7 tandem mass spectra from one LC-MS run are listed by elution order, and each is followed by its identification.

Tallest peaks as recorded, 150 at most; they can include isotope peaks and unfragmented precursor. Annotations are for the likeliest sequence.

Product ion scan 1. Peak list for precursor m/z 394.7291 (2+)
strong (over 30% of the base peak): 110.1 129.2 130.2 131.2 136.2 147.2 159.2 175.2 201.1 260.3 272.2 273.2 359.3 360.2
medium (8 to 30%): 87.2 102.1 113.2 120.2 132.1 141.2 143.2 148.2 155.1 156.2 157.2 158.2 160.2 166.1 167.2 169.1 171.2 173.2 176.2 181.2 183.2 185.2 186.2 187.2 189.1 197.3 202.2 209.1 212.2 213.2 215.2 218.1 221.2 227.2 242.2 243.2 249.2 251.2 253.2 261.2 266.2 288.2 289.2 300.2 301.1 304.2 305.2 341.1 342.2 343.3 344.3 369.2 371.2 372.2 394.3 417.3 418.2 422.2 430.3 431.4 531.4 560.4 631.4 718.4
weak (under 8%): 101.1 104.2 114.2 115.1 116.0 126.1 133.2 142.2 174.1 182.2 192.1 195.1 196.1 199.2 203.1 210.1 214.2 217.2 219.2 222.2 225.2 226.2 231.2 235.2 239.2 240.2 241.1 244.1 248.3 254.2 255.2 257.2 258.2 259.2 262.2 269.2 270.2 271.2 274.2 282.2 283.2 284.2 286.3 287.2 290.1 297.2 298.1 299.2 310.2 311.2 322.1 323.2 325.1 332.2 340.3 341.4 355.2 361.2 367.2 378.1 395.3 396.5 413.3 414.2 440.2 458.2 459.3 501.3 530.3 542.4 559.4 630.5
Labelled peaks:
147.2,y1 +K
260.3,y2 +L
359.3,y3 +V
559.4,y5 +EA
630.5,y6 +A
159.2,b2 +AS
129.2,y1-H2O
242.2,y2-H2O
243.2,y2-NH3
542.4,y5-NH3
141.2,b2-H2O
212.2,b3-H2O
131.2,a2
430.3,y4 or b5
Ranking: {"ASAEAVLK": 0.98}
Theoretical neutral mass: 787.4440 Da

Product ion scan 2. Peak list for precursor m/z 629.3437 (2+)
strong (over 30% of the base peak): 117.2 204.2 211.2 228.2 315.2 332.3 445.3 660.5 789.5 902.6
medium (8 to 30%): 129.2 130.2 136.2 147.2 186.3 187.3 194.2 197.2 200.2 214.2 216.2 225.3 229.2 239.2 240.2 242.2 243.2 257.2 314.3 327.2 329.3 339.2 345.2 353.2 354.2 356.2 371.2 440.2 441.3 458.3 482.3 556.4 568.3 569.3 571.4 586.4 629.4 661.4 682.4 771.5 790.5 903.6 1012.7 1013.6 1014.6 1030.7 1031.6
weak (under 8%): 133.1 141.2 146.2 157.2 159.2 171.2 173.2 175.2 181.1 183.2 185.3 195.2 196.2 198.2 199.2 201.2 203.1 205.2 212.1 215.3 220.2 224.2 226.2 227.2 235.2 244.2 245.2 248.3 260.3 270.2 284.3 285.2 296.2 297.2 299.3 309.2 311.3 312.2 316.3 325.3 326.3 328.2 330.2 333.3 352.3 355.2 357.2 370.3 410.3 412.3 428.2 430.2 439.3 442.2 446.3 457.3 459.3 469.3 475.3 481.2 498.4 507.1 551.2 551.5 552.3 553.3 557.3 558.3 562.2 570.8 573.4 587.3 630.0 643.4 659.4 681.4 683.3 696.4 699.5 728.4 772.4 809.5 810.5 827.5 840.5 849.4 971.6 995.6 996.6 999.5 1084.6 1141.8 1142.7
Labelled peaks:
147.2,y1 +K
204.2,y2 +G
332.3,y3 +Q
445.3,y4 +I
573.4,y5 +Q
660.5,y6 +S
789.5,y7 +E
902.6,y8 +L
1030.7,y9 +Q
228.2,b2 +VQ
356.2,b3 +Q
469.3,b4 +L
129.2,y1-H2O
186.3,y2-H2O
314.3,y3-H2O
315.2,y3-NH3
556.4,y5-NH3
643.4,y6-NH3
771.5,y7-H2O
211.2,b2-NH3
339.2,b3-NH3
200.2,a2
357.2,b3 iso1
446.3,y4 iso1
661.4,y6 iso1
790.5,y7 iso1
903.6,y8 iso1
1031.6,y9 iso1
Ranking: {"VQQLESQIQGK": 0.99}
Theoretical neutral mass: 1256.6725 Da

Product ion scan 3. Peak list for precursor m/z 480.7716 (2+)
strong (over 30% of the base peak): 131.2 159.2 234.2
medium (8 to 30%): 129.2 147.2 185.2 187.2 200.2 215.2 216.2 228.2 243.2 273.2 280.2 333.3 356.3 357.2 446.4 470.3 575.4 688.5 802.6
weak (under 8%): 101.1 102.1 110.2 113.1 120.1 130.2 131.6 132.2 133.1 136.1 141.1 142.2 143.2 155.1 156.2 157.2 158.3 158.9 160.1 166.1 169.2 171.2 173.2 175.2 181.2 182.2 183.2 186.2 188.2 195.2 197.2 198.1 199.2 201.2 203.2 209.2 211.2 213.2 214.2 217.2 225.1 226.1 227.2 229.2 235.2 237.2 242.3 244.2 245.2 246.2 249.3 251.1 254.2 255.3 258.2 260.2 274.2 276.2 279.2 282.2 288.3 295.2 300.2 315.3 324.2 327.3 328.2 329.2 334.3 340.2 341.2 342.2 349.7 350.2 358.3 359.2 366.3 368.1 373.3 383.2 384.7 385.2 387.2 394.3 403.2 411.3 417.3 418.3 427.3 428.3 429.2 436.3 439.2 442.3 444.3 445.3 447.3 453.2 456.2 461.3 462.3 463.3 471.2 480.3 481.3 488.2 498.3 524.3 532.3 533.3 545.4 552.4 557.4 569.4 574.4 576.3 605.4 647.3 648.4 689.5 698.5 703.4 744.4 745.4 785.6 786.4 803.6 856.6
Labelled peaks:
147.2,y1 +K
234.2,y2 +S
333.3,y3 +V
446.4,y4 +I
575.4,y5 +E
688.5,y6 +I
802.6,y7 +N
159.2,b2 +SA
273.2,b3 +N
129.2,y1-H2O
216.2,y2-H2O
557.4,y5-H2O
785.6,y7-NH3
141.1,b2-H2O
498.3,b5-NH3
131.2,a2
447.3,y4 iso1
576.3,y5 iso1
689.5,y6 iso1
786.4,y7-NH3 iso1
803.6,y7 iso1
Ranking: {"SANIEIVSK": 0.99}
Theoretical neutral mass: 959.5288 Da

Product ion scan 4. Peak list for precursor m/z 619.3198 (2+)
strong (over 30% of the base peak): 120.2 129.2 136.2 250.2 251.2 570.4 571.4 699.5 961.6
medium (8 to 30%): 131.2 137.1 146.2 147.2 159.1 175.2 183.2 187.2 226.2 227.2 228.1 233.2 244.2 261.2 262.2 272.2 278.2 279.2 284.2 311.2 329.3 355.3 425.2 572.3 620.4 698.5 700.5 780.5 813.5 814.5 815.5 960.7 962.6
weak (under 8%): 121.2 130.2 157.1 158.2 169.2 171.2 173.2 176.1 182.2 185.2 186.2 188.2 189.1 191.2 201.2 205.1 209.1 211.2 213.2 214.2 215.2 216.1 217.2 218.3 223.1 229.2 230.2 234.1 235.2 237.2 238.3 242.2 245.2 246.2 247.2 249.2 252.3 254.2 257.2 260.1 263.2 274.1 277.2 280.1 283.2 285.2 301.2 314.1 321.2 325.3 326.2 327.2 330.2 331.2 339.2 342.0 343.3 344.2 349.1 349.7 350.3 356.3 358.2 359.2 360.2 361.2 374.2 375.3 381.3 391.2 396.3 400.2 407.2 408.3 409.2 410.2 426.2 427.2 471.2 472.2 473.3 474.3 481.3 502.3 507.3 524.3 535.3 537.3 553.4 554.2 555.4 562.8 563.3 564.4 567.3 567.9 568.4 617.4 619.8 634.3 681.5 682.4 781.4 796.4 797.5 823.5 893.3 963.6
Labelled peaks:
175.2,y1 +R
246.2,y2 +A
360.2,y3 +N
473.3,y4 +L
570.4,y5 +P
698.5,y6 +K
813.5,y7 +D
960.7,y8 +F
278.2,b2 +NY
425.2,b3 +F
158.2,y1-NH3
228.1,y2-H2O
343.3,y3-NH3
681.5,y6-NH3
260.1,b2-H2O
261.2,b2-NH3
408.3,b3-NH3
250.2,a2
120.2,immonium F
136.2,immonium Y
Ranking: {"NYFDKPLNAR": 0.99}
Theoretical neutral mass: 1236.6251 Da

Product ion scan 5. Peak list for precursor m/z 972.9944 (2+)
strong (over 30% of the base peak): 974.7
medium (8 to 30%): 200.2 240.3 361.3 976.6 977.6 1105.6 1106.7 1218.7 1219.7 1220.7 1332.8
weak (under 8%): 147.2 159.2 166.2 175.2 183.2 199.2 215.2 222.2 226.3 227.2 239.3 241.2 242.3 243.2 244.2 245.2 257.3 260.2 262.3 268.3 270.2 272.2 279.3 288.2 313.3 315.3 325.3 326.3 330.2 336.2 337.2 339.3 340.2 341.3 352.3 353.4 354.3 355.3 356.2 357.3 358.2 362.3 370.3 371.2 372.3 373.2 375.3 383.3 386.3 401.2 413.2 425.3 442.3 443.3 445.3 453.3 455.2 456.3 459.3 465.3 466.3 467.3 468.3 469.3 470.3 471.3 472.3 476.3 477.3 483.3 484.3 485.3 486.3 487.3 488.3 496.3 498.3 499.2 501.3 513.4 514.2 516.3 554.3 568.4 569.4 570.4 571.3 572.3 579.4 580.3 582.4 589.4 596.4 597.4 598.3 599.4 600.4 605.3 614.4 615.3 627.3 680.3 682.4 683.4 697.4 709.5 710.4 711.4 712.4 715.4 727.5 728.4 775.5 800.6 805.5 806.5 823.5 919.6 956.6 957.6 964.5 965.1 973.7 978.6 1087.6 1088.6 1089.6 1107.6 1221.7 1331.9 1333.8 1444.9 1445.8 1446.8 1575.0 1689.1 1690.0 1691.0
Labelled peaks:
175.2,y1 +R
262.3,y2 +S
361.3,y3 +V
476.3,y4 +D
605.3,y5 +E
805.5,y7 +SL
919.6,y8 +N
976.6,y9 +G
1105.6,y10 +E
1218.7,y11 +I
1331.9,y12 +I
1444.9,y13 +L
257.3,b2 +QK
372.3,b3 +D
501.3,b4 +E
614.4,b5 +L
727.5,b6 +I
245.2,y2-NH3
459.3,y4-NH3
239.3,b2-H2O
240.3,b2-NH3
354.3,b3-H2O
355.3,b3-NH3
483.3,b4-H2O
484.3,b4-NH3
596.4,b5-H2O
597.4,b5-NH3
709.5,b6-H2O
710.4,b6-NH3
823.5,b7-NH3
362.3,y3 iso1
598.3,b5-NH3 iso1
711.4,b6-NH3 iso1
806.5,y7 iso1
Ranking: {"QKDELIIEGNSLEDVSR": 0.99}
Theoretical neutral mass: 1943.9800 Da

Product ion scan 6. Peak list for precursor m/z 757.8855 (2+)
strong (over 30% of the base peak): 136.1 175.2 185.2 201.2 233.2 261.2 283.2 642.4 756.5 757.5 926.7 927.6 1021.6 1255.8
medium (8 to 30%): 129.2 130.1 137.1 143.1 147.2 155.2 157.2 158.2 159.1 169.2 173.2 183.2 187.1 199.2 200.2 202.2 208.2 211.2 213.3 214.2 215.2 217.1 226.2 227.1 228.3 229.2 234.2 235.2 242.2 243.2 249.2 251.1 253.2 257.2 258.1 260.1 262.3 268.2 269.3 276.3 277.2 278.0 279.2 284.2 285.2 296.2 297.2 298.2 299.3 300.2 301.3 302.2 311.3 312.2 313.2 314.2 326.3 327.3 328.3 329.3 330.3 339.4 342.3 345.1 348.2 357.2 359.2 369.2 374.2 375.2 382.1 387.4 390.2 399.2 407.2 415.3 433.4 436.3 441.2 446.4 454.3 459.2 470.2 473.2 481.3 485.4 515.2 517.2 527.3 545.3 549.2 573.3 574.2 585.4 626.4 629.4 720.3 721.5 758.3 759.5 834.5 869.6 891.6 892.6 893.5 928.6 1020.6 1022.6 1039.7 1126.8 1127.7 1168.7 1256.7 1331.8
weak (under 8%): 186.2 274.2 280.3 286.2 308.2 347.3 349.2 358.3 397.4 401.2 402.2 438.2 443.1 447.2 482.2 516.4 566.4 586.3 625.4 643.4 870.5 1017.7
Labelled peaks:
175.2,y1 +R
274.2,y2 +V
387.4,y3 +I
573.3,y5 +GE
720.3,y6 +F
834.5,y7 +N
891.6,y8 +G
1020.6,y9 +E
185.2,b2 +AL
348.2,b3 +Y
330.3,b3-H2O
157.2,a2 or y1-H2O
136.1,immonium Y
574.2,y5 iso1
Ranking: {"ALYFEGNFGEIVR": 0.90}
Theoretical neutral mass: 1513.7565 Da

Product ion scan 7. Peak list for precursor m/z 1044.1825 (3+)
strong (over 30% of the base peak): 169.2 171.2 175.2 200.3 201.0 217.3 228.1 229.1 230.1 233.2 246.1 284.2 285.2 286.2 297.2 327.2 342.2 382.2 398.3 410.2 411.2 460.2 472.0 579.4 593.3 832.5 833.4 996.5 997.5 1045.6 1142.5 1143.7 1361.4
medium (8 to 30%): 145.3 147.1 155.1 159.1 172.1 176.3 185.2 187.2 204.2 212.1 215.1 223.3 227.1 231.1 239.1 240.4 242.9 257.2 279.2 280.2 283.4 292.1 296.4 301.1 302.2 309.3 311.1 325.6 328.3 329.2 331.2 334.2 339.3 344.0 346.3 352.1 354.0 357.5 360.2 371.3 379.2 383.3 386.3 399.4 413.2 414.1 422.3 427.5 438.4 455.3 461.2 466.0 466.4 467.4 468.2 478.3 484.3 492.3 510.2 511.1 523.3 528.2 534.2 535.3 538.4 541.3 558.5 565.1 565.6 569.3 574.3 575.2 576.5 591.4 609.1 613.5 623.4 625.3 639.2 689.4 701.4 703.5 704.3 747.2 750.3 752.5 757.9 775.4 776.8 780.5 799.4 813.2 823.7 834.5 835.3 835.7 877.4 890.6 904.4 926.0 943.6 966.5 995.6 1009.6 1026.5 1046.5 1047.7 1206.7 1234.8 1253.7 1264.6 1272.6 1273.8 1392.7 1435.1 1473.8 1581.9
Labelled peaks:
175.2,y1 +R
246.1,y2 +A
460.2,y4 +TL
575.2,y5 +D
775.4,y7 +SI
832.5,y8 +G
995.6,y9 +Y
1142.5,y10 +F
171.2,b2 +GL
285.2,b3 +N
398.3,b4 +I
228.1,y2-H2O
890.6,b9-H2O
257.2,a3
Ranking: {"GLNILGNIIEGNADSYNTEFYGSIDTLAR": 0.90}
Theoretical neutral mass: 3129.5255 Da

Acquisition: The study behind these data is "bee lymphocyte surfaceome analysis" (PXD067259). The sample originates from Apis mellifera. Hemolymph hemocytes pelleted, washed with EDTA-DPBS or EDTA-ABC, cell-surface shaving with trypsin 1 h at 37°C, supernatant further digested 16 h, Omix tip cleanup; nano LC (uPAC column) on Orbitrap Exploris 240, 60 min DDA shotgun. Digestion enzyme: trypsin. Note that the data were acquired on Orbitrap Exploris 240 with HCD fragmentation. The fragment scans are low resolution (about ±0.5 m/z).